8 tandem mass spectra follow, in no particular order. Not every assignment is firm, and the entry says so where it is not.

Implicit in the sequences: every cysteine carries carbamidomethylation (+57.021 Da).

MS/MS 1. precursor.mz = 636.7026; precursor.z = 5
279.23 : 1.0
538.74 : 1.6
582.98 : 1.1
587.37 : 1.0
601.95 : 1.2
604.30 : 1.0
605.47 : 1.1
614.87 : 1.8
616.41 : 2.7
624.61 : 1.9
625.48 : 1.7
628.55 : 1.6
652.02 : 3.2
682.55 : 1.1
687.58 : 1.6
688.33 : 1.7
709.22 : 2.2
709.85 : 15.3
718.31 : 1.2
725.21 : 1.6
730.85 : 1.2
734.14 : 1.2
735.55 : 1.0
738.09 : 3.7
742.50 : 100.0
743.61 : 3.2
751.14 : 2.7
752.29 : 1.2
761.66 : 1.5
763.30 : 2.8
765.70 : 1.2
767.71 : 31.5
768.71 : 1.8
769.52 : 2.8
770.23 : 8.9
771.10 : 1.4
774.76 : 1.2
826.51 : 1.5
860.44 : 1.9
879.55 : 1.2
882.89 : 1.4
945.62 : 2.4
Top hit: CESASYASVVCFGVKIKSMM(ox)VKPGGNDNK [very weak] or CESASYASVVCFGVKIKSM(ox)MVKPGGNDNK [very weak]
The fragments leave the site open.
Annotation, assuming the first: 767.71 -> y14++; 742.50 -> y20+++; 709.85 -> b13++ or y19+++

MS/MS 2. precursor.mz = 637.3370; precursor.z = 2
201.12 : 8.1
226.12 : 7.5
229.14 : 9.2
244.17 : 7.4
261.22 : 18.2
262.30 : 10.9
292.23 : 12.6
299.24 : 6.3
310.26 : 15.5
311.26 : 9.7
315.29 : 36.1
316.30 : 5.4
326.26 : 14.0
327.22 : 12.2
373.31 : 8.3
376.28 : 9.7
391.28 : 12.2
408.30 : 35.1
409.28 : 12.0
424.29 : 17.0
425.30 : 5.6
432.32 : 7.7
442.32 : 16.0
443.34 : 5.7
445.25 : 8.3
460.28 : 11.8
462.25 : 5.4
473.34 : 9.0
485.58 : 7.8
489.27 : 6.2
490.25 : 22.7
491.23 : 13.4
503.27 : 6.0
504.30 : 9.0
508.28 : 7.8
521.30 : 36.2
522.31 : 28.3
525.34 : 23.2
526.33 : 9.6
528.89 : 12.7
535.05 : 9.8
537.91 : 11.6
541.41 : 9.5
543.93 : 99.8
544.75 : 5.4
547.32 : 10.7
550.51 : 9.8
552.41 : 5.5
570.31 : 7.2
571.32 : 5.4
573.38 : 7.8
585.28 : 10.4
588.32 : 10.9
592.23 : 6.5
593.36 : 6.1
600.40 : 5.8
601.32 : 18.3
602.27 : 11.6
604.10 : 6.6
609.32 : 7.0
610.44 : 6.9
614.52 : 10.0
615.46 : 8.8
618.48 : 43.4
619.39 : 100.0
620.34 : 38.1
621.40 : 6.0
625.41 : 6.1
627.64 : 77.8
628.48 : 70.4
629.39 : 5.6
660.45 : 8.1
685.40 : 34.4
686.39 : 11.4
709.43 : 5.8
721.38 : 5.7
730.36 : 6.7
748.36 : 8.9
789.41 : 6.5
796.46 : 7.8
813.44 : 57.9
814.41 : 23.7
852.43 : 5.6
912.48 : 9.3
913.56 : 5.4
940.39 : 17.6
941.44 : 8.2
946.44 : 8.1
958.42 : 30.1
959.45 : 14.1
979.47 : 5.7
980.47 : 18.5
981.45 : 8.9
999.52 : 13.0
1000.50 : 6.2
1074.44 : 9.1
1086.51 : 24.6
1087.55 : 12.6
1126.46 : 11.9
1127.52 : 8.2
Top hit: no confident match

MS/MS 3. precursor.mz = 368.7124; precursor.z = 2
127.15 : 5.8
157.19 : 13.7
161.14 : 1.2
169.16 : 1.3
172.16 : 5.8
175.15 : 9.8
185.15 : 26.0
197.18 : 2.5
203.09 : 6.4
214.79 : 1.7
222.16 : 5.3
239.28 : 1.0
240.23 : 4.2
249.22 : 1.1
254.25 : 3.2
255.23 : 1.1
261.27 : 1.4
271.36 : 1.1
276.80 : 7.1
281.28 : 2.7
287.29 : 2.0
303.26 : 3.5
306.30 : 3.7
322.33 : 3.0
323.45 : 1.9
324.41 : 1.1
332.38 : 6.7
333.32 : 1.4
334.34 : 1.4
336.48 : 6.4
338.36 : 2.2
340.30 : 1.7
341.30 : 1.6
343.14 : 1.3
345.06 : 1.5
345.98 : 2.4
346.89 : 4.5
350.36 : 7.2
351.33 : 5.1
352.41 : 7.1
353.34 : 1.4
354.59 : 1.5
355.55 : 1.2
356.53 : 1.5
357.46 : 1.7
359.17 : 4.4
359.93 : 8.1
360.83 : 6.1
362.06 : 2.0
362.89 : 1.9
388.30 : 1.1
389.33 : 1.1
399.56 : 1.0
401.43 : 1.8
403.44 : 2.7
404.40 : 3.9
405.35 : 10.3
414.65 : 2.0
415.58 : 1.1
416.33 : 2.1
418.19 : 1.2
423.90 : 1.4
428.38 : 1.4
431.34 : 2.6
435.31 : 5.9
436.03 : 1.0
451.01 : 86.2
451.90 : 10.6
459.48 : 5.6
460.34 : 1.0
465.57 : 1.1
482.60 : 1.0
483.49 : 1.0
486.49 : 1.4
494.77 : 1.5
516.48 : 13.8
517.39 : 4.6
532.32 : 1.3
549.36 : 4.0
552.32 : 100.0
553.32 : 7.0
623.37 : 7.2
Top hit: none found

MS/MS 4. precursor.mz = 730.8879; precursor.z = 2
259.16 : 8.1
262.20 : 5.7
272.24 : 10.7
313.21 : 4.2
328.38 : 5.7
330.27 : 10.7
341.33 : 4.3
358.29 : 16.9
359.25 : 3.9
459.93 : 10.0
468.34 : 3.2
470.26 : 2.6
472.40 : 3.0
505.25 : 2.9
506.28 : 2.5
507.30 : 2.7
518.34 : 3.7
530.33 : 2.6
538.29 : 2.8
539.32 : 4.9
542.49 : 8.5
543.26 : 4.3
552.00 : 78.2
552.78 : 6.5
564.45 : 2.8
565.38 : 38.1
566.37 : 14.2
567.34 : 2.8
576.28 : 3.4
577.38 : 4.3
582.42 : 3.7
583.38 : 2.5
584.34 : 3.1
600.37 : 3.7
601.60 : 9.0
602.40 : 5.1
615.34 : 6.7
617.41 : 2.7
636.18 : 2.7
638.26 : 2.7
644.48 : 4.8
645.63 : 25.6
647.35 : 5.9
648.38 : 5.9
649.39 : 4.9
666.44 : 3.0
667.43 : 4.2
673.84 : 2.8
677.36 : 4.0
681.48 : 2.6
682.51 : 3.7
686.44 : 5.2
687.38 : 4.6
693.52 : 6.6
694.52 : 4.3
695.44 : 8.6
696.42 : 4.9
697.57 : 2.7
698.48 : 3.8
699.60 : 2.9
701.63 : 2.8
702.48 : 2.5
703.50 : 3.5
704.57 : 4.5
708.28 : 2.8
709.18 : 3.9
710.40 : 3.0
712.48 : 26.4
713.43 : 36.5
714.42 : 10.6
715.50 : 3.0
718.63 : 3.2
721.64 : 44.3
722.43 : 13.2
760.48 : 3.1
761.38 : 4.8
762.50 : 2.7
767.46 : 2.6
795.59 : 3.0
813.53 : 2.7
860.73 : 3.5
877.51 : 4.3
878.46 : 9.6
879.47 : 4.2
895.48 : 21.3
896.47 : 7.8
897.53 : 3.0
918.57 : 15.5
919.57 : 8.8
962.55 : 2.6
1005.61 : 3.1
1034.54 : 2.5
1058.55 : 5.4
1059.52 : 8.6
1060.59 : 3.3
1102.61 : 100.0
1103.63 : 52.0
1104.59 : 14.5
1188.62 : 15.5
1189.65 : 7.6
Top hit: SGNVPSPQQPPVPR selected as M+1 [strong]
Modified residues: none; Backbone bonds with an ion: 8 of 13
Annotation: 272.24 -> y2; 468.34 -> y4; 565.38 -> y5; 693.52 -> y6; 918.57 -> y8; 459.93 -> y8++; 1005.61 -> y9; 1102.61 -> y10; 552.00 -> y10++; 601.60 -> y11++; 259.16 -> b3; 358.29 -> b4; 542.49 -> b6; 767.46 -> b8; 895.48 -> b9; 1188.62 -> b12; 877.51 -> b9-H2O; 878.46 -> b9-NH3; 330.27 -> a4; 721.64 -> precursor-H2O++; 359.25 -> b4 isotope; 566.37 -> y5 isotope; 879.47 -> b9-NH3 isotope; 896.47 -> b9 isotope; 919.57 -> y8 isotope; 1103.63 -> y10 isotope; 1189.65 -> b12 isotope

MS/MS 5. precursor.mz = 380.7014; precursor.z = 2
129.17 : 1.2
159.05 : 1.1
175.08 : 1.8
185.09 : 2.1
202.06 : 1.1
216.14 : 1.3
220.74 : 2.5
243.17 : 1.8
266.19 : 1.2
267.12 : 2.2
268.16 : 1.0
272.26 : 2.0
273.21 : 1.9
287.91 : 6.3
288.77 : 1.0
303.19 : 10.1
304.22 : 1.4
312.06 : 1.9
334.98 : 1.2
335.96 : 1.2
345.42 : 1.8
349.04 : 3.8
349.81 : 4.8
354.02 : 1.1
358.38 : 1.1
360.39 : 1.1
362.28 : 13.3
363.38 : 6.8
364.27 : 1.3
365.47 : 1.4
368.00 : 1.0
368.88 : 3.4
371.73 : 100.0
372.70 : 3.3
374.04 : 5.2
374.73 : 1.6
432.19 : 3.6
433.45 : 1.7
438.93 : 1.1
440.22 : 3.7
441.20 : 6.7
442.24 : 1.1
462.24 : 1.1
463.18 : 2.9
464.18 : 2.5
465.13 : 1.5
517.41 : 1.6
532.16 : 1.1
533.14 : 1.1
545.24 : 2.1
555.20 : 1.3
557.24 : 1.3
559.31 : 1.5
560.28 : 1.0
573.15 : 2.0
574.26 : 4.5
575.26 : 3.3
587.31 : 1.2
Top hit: TGGSSVPR [weak] or QSLEGAR [very weak]
More than one sequence is compatible with the scan.
Annotation, assuming the first: 545.24 -> y5; 303.19 -> b4; 440.22 -> y4-H2O; 362.28 -> a5; 371.73 -> precursor-H2O++

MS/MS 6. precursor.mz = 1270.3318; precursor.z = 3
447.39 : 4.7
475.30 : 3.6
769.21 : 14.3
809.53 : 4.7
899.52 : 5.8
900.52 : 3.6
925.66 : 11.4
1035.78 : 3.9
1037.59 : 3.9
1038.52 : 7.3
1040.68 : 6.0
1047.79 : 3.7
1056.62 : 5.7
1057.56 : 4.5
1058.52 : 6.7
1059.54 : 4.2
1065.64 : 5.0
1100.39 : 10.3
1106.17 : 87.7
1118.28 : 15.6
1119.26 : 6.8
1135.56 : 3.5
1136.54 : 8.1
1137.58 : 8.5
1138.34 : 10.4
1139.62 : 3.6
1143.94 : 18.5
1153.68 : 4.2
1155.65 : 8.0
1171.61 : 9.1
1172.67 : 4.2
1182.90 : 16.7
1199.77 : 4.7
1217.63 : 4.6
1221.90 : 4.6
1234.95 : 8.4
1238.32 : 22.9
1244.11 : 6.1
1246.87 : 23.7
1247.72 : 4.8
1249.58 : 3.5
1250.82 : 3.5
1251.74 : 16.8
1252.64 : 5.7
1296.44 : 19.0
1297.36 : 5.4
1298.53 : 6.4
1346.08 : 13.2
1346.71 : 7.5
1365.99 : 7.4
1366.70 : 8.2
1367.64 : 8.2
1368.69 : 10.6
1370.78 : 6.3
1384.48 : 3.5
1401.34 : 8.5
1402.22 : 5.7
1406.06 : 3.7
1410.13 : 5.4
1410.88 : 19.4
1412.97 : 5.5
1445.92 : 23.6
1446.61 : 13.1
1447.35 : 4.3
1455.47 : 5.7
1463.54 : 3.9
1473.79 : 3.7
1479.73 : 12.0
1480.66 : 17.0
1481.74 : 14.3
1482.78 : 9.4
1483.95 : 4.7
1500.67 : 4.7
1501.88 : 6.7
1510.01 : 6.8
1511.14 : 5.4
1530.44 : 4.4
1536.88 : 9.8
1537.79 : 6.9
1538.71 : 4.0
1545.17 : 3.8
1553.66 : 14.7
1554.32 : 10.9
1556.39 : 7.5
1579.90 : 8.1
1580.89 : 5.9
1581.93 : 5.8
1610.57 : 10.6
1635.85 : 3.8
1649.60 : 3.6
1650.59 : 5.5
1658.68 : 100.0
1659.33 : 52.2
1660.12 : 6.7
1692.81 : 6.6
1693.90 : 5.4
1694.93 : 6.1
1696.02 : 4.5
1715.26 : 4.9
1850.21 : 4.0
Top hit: unassigned

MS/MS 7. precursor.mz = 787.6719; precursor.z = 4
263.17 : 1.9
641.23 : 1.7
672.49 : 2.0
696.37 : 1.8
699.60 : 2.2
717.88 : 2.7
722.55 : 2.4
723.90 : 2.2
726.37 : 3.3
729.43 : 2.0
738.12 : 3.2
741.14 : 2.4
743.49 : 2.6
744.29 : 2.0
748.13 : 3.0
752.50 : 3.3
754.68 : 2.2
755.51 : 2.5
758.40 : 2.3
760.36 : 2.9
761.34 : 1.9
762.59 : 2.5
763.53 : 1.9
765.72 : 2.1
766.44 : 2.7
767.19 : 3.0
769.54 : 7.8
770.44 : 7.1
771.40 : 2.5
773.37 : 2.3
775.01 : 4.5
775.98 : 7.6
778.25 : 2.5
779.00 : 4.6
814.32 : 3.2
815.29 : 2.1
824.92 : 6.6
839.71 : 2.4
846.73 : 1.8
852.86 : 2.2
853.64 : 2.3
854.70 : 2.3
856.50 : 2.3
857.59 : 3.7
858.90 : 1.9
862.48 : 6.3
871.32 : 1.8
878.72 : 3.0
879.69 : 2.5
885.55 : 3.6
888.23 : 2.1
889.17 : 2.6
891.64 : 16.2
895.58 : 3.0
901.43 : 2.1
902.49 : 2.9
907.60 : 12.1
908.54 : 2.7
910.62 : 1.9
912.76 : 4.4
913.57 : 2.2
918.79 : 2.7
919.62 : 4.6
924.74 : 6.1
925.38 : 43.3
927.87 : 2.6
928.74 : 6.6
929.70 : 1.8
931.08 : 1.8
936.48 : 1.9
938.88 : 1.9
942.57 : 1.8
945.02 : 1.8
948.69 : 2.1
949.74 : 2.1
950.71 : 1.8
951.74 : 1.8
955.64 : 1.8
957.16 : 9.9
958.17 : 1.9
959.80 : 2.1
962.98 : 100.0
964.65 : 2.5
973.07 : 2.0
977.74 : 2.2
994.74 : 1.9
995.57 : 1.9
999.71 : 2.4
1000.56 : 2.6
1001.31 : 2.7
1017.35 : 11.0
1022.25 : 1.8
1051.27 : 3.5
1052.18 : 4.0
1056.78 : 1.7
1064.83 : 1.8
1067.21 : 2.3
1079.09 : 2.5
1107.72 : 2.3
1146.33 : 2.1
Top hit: unidentified

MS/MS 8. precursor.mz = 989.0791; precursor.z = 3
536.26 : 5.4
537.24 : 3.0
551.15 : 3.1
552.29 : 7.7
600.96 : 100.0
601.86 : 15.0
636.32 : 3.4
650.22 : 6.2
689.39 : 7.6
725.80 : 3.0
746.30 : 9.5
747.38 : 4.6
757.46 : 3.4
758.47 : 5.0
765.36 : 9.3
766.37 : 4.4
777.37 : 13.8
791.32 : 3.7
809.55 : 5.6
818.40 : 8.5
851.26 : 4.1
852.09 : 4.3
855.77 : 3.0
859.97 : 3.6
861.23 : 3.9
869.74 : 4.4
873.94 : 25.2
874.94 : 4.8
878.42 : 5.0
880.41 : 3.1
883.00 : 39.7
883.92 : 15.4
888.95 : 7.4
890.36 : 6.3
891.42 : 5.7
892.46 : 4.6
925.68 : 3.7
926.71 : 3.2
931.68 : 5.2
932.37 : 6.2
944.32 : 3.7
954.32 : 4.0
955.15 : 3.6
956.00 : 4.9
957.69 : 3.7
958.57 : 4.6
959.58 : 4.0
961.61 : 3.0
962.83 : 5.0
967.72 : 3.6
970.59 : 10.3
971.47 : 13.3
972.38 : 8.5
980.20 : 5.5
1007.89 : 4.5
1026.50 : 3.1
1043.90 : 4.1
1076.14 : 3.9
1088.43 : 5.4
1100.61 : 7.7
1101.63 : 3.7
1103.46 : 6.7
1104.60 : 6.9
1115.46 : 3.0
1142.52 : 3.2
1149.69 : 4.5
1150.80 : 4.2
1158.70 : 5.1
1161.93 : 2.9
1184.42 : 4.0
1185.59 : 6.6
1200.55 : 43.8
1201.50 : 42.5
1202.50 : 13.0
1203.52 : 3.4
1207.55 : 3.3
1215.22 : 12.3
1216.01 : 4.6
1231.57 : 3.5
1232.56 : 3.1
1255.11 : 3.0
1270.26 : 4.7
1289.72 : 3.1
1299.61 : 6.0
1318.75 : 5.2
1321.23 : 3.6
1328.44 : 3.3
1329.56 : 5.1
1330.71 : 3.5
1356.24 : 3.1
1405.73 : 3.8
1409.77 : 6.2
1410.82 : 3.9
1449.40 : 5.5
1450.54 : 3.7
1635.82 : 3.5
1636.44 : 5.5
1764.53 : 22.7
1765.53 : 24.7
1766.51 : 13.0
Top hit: unknown

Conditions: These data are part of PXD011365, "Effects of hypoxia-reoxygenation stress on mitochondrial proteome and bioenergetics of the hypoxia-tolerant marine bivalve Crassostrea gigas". The biological material was derived from Magallana gigas. Protease: trypsin. Expect fragment mass errors of up to 0.5 m/z.